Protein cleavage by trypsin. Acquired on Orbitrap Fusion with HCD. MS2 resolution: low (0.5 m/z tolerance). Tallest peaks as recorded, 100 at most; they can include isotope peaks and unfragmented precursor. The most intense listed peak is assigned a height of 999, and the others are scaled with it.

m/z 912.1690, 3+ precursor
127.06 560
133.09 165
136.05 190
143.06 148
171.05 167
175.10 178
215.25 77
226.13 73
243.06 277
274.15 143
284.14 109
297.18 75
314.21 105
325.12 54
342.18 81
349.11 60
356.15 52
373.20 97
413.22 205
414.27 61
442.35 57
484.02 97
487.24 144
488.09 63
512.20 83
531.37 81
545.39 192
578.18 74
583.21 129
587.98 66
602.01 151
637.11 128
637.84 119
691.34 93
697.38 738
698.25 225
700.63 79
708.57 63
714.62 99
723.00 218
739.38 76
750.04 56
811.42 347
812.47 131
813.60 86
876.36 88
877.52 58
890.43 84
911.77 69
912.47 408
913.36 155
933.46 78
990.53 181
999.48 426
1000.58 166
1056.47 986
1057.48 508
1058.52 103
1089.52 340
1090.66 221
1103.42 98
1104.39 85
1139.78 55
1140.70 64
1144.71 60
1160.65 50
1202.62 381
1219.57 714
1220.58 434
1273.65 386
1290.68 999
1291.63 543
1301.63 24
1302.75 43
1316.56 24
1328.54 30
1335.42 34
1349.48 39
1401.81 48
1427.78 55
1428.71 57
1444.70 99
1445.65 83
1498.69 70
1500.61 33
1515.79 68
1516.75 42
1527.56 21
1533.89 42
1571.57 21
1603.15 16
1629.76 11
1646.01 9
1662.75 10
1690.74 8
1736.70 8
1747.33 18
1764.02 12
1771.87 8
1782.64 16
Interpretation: AVLEVAGVHNVLAK[+43.0058]AYGSTNPINVVR, 90%
Modified residues: carbamylation on K14
Mass error: -2.7 ppm
Bond coverage: 21 of 25
Measured neutral mass: 2733.485 Da
Labelled peaks: 175.10 [y1]; 274.15 [y2]; 373.20 [y3]; 487.24 [y4]; 697.38 [y6]; 349.11 [y6++]; 811.42 [y7]; 999.48 [y9]; 1056.47 [y10]; 1219.57 [y11]; 1290.68 [y12]; 171.05 [b2]; 284.14 [b3]; 413.22 [b4]; 512.20 [b5]; 583.21 [b6]; 739.38 [b8]; 876.36 [b9]; 990.53 [b10]; 1089.52 [b11]; 545.39 [b11++]; 1202.62 [b12]; 602.01 [b12++]; 1273.65 [b13]; 637.84 [b13++]; 723.00 [b14++]; 1515.79 [b15]; 356.15 [y3-NH3]; 1427.78 [b14-NH3]; 143.06 [a2]; 1444.70 [b14 or y13-NH3]; 136.05 [immonium Y]; 414.27 [b4 isotope]; 488.09 [y4 isotope]; 698.25 [y6 isotope]; 812.47 [y7 isotope]; 877.52 [b9 isotope]; 1000.58 [y9 isotope]; 1057.48 [y10 isotope]; 1090.66 [b11 isotope]; 1220.58 [y11 isotope]; 1291.63 [y12 isotope]; 1428.71 [b14-NH3 isotope]; 1516.75 [b15 isotope]